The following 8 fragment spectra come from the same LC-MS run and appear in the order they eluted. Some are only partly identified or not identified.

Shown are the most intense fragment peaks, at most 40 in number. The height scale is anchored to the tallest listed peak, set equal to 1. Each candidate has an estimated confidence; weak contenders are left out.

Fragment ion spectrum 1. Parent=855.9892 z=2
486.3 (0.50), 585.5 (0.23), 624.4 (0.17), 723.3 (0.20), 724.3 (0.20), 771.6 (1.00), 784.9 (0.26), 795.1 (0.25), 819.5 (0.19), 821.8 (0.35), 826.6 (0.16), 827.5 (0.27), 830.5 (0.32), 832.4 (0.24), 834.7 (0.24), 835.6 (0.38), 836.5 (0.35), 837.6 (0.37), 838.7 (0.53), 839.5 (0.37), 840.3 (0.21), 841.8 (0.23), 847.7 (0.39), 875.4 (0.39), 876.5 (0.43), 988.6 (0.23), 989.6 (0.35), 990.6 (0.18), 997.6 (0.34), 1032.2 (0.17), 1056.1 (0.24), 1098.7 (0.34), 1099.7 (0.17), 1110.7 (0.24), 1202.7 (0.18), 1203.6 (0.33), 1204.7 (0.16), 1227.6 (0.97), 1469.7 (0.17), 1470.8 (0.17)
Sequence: [Carbamidomethyl]-LPGAIDVIGQTITISR [35%]
Peak identities:
486.3 (0.50) (n/a), 585.5 (0.23) (n/a), 624.4 (0.17) (b6), 723.3 (0.20) (b7), 724.3 (0.20) (n/a), 771.6 (1.00) (n/a), 784.9 (0.26) (n/a), 795.1 (0.25) (n/a), 819.5 (0.19) (n/a), 821.8 (0.35) (n/a), 826.6 (0.16) (n/a), 827.5 (0.27) (n/a), 830.5 (0.32) (n/a), 832.4 (0.24) (n/a), 834.7 (0.24) (n/a), 835.6 (0.38) (n/a), 836.5 (0.35) (n/a), 837.6 (0.37) (n/a), 838.7 (0.53) (n/a), 839.5 (0.37) (n/a), 840.3 (0.21) (n/a), 841.8 (0.23) (n/a), 847.7 (0.39) (n/a), 875.4 (0.39) (y8), 876.5 (0.43) (n/a), 988.6 (0.23) (y9), 989.6 (0.35) (n/a), 990.6 (0.18) (n/a), 997.6 (0.34) (n/a), 1032.2 (0.17) (n/a), 1056.1 (0.24) (n/a), 1098.7 (0.34) (n/a), 1099.7 (0.17) (n/a), 1110.7 (0.24) (n/a), 1202.7 (0.18) (y11), 1203.6 (0.33) (n/a), 1204.7 (0.16) (n/a), 1227.6 (0.97) (n/a), 1469.7 (0.17) (n/a), 1470.8 (0.17) (n/a)

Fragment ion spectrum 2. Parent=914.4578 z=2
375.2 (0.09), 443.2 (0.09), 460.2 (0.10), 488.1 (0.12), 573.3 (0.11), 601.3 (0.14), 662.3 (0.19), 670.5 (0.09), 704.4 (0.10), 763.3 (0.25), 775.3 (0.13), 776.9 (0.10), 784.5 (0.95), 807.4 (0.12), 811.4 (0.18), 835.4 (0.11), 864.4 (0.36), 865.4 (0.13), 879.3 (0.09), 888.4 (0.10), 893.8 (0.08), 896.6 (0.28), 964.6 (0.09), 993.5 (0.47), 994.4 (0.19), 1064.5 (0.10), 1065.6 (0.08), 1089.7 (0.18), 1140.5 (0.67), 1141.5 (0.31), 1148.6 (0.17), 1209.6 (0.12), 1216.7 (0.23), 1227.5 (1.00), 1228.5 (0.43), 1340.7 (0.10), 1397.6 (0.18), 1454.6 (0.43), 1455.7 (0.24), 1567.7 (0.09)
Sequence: LFIGGLSFETTD[Carbamidomethyl]DSLR [35%]; or LFIGGLSFETTDD[Carbamidomethyl]SLR [35%]
These differ only in where the modification sits.
Peak identities (top candidate):
375.2 (0.09) (y3), 443.2 (0.09) (n/a), 460.2 (0.10) (a5), 488.1 (0.12) (b5 or y8-H2O²⁺), 573.3 (0.11) (a6), 601.3 (0.14) (b6), 662.3 (0.19) (y5), 670.5 (0.09) (n/a), 704.4 (0.10) (n/a), 763.3 (0.25) (y6), 775.3 (0.13) (y14-H2O²⁺), 776.9 (0.10) (n/a), 784.5 (0.95) (y14²⁺), 807.4 (0.12) (a8), 811.4 (0.18) (n/a), 835.4 (0.11) (b8), 864.4 (0.36) (y7), 865.4 (0.13) (y7+i), 879.3 (0.09) (n/a), 888.4 (0.10) (n/a), 893.8 (0.08) (n/a), 896.6 (0.28) (n/a), 964.6 (0.09) (b9), 993.5 (0.47) (y8), 994.4 (0.19) (y8+i), 1064.5 (0.10) (n/a), 1065.6 (0.08) (n/a), 1089.7 (0.18) (n/a), 1140.5 (0.67) (y9), 1141.5 (0.31) (y9+i), 1148.6 (0.17) (b11-H2O), 1209.6 (0.12) (y10-H2O), 1216.7 (0.23) (n/a), 1227.5 (1.00) (y10), 1228.5 (0.43) (y10+i), 1340.7 (0.10) (y11), 1397.6 (0.18) (y12), 1454.6 (0.43) (y13), 1455.7 (0.24) (y13+i), 1567.7 (0.09) (y14)

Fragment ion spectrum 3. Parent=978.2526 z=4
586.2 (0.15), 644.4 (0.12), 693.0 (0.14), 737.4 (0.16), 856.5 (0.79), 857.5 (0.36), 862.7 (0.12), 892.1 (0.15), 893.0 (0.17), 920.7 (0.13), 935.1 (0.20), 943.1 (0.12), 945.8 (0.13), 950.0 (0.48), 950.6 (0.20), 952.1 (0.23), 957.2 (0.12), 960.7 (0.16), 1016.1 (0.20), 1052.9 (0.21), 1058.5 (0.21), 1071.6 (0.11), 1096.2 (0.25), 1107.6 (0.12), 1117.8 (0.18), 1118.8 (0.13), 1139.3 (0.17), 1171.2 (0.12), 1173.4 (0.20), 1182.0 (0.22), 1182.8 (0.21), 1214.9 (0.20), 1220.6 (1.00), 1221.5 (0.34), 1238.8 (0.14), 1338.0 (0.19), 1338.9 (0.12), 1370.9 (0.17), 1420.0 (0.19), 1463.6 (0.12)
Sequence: LHDEEIQELQAQIQ[Deamidated]EQHVQIDVDVSKPDLTAALR [35%]; or LHDEEIQELQAQIQEQ[Deamidated]HVQIDVDVSKPDLTAALR [15%]; or LHDEEIQELQAQIQEQHVQ[Deamidated]IDVDVSKPDLTAALR [10%]; or LHDEEIQELQAQ[Deamidated]IQEQHVQIDVDVSKPDLTAALR [10%]
These differ only in where the modification sits.
Peak identities (top candidate):
586.2 (0.15) (n/a), 644.4 (0.12) (y6), 693.0 (0.14) (y13²⁺), 737.4 (0.16) (b6), 856.5 (0.79) (y8), 857.5 (0.36) (y8+i), 862.7 (0.12) (n/a), 892.1 (0.15) (n/a), 893.0 (0.17) (n/a), 920.7 (0.13) (y17²⁺), 935.1 (0.20) (n/a), 943.1 (0.12) (n/a), 945.8 (0.13) (n/a), 950.0 (0.48) (n/a), 950.6 (0.20) (n/a), 952.1 (0.23) (n/a), 957.2 (0.12) (n/a), 960.7 (0.16) (n/a), 1016.1 (0.20) (y27³⁺), 1052.9 (0.21) (n/a), 1058.5 (0.21) (n/a), 1071.6 (0.11) (y10), 1096.2 (0.25) (n/a), 1107.6 (0.12) (b9), 1117.8 (0.18) (y20²⁺), 1118.8 (0.13) (n/a), 1139.3 (0.17) (y30³⁺), 1171.2 (0.12) (n/a), 1173.4 (0.20) (n/a), 1182.0 (0.22) (n/a), 1182.8 (0.21) (n/a), 1214.9 (0.20) (n/a), 1220.6 (1.00) (y32³⁺), 1221.5 (0.34) (n/a), 1238.8 (0.14) (y22²⁺), 1338.0 (0.19) (y24²⁺), 1338.9 (0.12) (n/a), 1370.9 (0.17) (b23²⁺), 1420.0 (0.19) (n/a), 1463.6 (0.12) (n/a)

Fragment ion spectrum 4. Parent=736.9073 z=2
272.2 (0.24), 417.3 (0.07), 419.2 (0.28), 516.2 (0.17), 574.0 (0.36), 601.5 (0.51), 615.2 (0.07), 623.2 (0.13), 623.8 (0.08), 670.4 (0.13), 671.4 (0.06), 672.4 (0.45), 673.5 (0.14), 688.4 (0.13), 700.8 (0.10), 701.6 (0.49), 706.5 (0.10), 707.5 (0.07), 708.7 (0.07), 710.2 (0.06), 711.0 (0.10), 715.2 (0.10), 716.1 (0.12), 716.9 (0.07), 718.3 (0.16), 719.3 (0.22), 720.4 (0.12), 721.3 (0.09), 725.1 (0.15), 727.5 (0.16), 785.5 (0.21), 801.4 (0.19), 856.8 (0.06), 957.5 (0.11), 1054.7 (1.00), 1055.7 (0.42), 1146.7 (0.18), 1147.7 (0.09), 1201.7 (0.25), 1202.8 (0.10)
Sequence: [Carbamidomethyl]-VDFPTAIGVVLER [50%]; or VD[Carbamidomethyl]FPTAIGVVLER [20%]
These differ only in where the modification sits.
Peak identities (top candidate):
272.2 (0.24) (b2), 417.3 (0.07) (y3), 419.2 (0.28) (b3), 516.2 (0.17) (b4 or y4), 574.0 (0.36) (n/a), 601.5 (0.51) (y11²⁺), 615.2 (0.07) (n/a), 623.2 (0.13) (n/a), 623.8 (0.08) (n/a), 670.4 (0.13) (b6-H2O), 671.4 (0.06) (b6-H2O+i), 672.4 (0.45) (y6), 673.5 (0.14) (y6+i), 688.4 (0.13) (b6), 700.8 (0.10) (n/a), 701.6 (0.49) (n/a), 706.5 (0.10) (n/a), 707.5 (0.07) (n/a), 708.7 (0.07) (n/a), 710.2 (0.06) (n/a), 711.0 (0.10) (n/a), 715.2 (0.10) (n/a), 716.1 (0.12) (n/a), 716.9 (0.07) (n/a), 718.3 (0.16) (n/a), 719.3 (0.22) (n/a), 720.4 (0.12) (n/a), 721.3 (0.09) (n/a), 725.1 (0.15) (n/a), 727.5 (0.16) (n/a), 785.5 (0.21) (y7), 801.4 (0.19) (b7), 856.8 (0.06) (n/a), 957.5 (0.11) (b9 or y9), 1054.7 (1.00) (y10), 1055.7 (0.42) (y10+i), 1146.7 (0.18) (n/a), 1147.7 (0.09) (n/a), 1201.7 (0.25) (y11), 1202.8 (0.10) (y11+i)

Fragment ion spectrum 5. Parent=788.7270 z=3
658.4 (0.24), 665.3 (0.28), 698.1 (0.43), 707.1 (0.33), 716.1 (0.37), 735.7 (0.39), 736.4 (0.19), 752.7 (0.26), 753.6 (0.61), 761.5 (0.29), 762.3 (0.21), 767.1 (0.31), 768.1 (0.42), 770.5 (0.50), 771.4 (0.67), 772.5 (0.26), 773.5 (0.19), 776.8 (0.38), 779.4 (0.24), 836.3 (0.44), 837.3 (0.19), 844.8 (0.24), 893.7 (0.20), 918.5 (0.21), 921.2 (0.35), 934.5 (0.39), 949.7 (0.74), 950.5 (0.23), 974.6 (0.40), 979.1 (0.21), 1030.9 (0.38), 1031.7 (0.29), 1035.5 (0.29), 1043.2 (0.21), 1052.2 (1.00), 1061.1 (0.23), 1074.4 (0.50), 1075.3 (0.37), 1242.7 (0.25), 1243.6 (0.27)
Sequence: [Carbamidomethyl]-GFFDPNTHENLTYLQLLER [65%]
Peak identities:
658.4 (0.24) (y5), 665.3 (0.28) (b11²⁺), 698.1 (0.43) (n/a), 707.1 (0.33) (n/a), 716.1 (0.37) (b12²⁺), 735.7 (0.39) (n/a), 736.4 (0.19) (n/a), 752.7 (0.26) (n/a), 753.6 (0.61) (n/a), 761.5 (0.29) (n/a), 762.3 (0.21) (n/a), 767.1 (0.31) (n/a), 768.1 (0.42) (n/a), 770.5 (0.50) (n/a), 771.4 (0.67) (y6), 772.5 (0.26) (y6+i), 773.5 (0.19) (n/a), 776.8 (0.38) (n/a), 779.4 (0.24) (n/a), 836.3 (0.44) (b7), 837.3 (0.19) (b7+i), 844.8 (0.24) (n/a), 893.7 (0.20) (n/a), 918.5 (0.21) (n/a), 921.2 (0.35) (y15²⁺), 934.5 (0.39) (y7), 949.7 (0.74) (n/a), 950.5 (0.23) (n/a), 974.6 (0.40) (b16²⁺), 979.1 (0.21) (n/a), 1030.9 (0.38) (b17²⁺), 1031.7 (0.29) (n/a), 1035.5 (0.29) (y8), 1043.2 (0.21) (y17-H2O²⁺), 1052.2 (1.00) (y17²⁺), 1061.1 (0.23) (n/a), 1074.4 (0.50) (n/a), 1075.3 (0.37) (n/a), 1242.7 (0.25) (n/a), 1243.6 (0.27) (n/a)

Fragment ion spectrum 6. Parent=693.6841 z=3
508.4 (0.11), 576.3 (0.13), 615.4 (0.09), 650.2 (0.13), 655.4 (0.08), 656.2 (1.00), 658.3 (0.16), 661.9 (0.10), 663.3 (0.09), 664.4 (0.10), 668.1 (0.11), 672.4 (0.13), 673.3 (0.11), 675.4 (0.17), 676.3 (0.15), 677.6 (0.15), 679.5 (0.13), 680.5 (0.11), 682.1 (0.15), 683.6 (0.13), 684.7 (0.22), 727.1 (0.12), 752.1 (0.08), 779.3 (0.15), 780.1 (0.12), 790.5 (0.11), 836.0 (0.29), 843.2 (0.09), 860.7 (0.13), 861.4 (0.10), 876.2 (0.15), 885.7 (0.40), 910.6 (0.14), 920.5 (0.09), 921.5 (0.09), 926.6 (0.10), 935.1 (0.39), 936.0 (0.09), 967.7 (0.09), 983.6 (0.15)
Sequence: LPVVIGGLLDVDC[Carbamidomethyl]SEDVIK plus a calcium ion in place of two protons (+37.947 Da), site not determined [40%]
Peak identities:
508.4 (0.11) (n/a), 576.3 (0.13) (n/a), 615.4 (0.09) (n/a), 650.2 (0.13) (n/a), 655.4 (0.08) (n/a), 656.2 (1.00) (n/a), 658.3 (0.16) (n/a), 661.9 (0.10) (n/a), 663.3 (0.09) (n/a), 664.4 (0.10) (n/a), 668.1 (0.11) (n/a), 672.4 (0.13) (n/a), 673.3 (0.11) (n/a), 675.4 (0.17) (n/a), 676.3 (0.15) (n/a), 677.6 (0.15) (n/a), 679.5 (0.13) (n/a), 680.5 (0.11) (n/a), 682.1 (0.15) (n/a), 683.6 (0.13) (n/a), 684.7 (0.22) (n/a), 727.1 (0.12) (n/a), 752.1 (0.08) (n/a), 779.3 (0.15) (y14²⁺), 780.1 (0.12) (n/a), 790.5 (0.11) (n/a), 836.0 (0.29) (y15²⁺), 843.2 (0.09) (n/a), 860.7 (0.13) (n/a), 861.4 (0.10) (n/a), 876.2 (0.15) (n/a), 885.7 (0.40) (y16²⁺), 910.6 (0.14) (b17²⁺), 920.5 (0.09) (n/a), 921.5 (0.09) (n/a), 926.6 (0.10) (n/a), 935.1 (0.39) (y17²⁺), 936.0 (0.09) (n/a), 967.7 (0.09) (n/a), 983.6 (0.15) (y18²⁺)

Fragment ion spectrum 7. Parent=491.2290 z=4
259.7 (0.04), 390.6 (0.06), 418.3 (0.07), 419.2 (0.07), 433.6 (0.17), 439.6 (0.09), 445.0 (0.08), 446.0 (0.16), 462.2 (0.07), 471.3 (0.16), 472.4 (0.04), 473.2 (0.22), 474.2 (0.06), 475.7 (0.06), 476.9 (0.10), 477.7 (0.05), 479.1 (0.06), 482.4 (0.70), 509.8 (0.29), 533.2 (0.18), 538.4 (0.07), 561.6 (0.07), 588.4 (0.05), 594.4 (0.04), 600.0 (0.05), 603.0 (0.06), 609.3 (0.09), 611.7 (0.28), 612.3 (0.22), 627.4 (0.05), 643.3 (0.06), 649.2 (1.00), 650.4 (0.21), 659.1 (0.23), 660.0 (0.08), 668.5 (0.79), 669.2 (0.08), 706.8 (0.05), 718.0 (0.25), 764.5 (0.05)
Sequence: QAAPC[Carbamidomethyl]VLFFDELDSIAK plus a calcium ion in place of two protons (+37.947 Da), site not determined [40%]
Peak identities:
259.7 (0.04) (n/a), 390.6 (0.06) (n/a), 418.3 (0.07) (y4), 419.2 (0.07) (n/a), 433.6 (0.17) (n/a), 439.6 (0.09) (n/a), 445.0 (0.08) (n/a), 446.0 (0.16) (n/a), 462.2 (0.07) (n/a), 471.3 (0.16) (n/a), 472.4 (0.04) (n/a), 473.2 (0.22) (n/a), 474.2 (0.06) (n/a), 475.7 (0.06) (n/a), 476.9 (0.10) (n/a), 477.7 (0.05) (n/a), 479.1 (0.06) (n/a), 482.4 (0.70) (n/a), 509.8 (0.29) (n/a), 533.2 (0.18) (y5), 538.4 (0.07) (y9²⁺), 561.6 (0.07) (n/a), 588.4 (0.05) (n/a), 594.4 (0.04) (b10²⁺), 600.0 (0.05) (n/a), 603.0 (0.06) (n/a), 609.3 (0.09) (b6-H2O), 611.7 (0.28) (y10²⁺), 612.3 (0.22) (n/a), 627.4 (0.05) (b6), 643.3 (0.06) (n/a), 649.2 (1.00) (n/a), 650.4 (0.21) (n/a), 659.1 (0.23) (b11²⁺), 660.0 (0.08) (n/a), 668.5 (0.79) (y11²⁺), 669.2 (0.08) (n/a), 706.8 (0.05) (n/a), 718.0 (0.25) (y12²⁺), 764.5 (0.05) (n/a)

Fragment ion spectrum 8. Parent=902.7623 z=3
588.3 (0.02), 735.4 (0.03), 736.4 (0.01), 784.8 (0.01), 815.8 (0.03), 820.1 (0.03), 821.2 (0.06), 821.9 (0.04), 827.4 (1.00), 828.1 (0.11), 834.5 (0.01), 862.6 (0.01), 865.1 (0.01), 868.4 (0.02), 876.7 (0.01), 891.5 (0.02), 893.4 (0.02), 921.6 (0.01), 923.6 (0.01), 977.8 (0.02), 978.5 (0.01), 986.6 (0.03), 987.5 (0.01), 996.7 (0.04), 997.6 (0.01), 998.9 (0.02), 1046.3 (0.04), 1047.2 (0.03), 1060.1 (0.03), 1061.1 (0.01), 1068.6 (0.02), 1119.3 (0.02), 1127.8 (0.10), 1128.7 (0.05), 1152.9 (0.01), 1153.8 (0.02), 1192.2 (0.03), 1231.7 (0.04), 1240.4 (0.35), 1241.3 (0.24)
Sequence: NLPQYVSNELLEEAFSVFGQVER + a calcium ion in place of two protons (+37.947 Da) (site open) [40%]
Peak identities:
588.3 (0.02) (n/a), 735.4 (0.03) (y6), 736.4 (0.01) (y6+i), 784.8 (0.01) (n/a), 815.8 (0.03) (n/a), 820.1 (0.03) (b14²⁺), 821.2 (0.06) (n/a), 821.9 (0.04) (n/a), 827.4 (1.00) (n/a), 828.1 (0.11) (n/a), 834.5 (0.01) (n/a), 862.6 (0.01) (n/a), 865.1 (0.01) (n/a), 868.4 (0.02) (n/a), 876.7 (0.01) (n/a), 891.5 (0.02) (n/a), 893.4 (0.02) (n/a), 921.6 (0.01) (n/a), 923.6 (0.01) (n/a), 977.8 (0.02) (n/a), 978.5 (0.01) (n/a), 986.6 (0.03) (b17²⁺), 987.5 (0.01) (n/a), 996.7 (0.04) (y17²⁺), 997.6 (0.01) (n/a), 998.9 (0.02) (n/a), 1046.3 (0.04) (y18²⁺), 1047.2 (0.03) (n/a), 1060.1 (0.03) (b18²⁺), 1061.1 (0.01) (n/a), 1068.6 (0.02) (n/a), 1119.3 (0.02) (n/a), 1127.8 (0.10) (y19²⁺), 1128.7 (0.05) (n/a), 1152.9 (0.01) (n/a), 1153.8 (0.02) (n/a), 1192.2 (0.03) (n/a), 1231.7 (0.04) (n/a), 1240.4 (0.35) (y21²⁺), 1241.3 (0.24) (n/a)

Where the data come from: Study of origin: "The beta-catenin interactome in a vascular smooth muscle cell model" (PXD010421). The sample was prepared from Rattus norvegicus. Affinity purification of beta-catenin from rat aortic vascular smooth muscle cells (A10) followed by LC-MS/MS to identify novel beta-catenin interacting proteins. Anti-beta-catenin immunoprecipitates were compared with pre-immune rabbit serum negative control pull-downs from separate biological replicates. Conditions of this sample: strain: A10 (ATCC CRL-1476); material: aortic vascular smooth muscle cells; medium: high glucose DMEM with 10% fetal bovine serum; treatment: rabbit serum control pull-down; extract: immunoprecipitate eluate. Enzymatic digestion was performed using trypsin. Fragmentation was carried out by CID, with LTQ Orbitrap Elite as the instrument. Fragments were measured at unit resolution, so match them within 0.5 m/z.